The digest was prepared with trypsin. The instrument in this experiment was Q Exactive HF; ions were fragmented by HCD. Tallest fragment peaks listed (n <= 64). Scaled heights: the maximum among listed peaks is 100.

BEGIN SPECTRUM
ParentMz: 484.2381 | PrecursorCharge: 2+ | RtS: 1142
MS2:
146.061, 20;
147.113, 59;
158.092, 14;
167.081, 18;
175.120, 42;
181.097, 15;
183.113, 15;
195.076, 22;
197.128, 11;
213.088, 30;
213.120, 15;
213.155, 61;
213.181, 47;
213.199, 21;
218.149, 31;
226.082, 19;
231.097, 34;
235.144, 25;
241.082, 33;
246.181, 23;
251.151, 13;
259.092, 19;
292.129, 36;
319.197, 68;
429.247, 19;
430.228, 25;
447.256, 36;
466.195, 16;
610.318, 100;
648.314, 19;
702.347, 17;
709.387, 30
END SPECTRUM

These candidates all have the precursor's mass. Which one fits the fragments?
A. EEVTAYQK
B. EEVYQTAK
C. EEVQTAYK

B: EEVYQTAK.

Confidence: high, 90%
What each peak is: {"610.318": "y5", "319.197": "y3", "147.113": "y1", "447.256": "y4", "292.129": "int. YQ", "231.097": "a2", "241.082": "b2-H2O", "218.149": "y2", "709.387": "y6", "430.228": "y4-NH3", "429.247": "y4-H2O", "259.092": "b2"}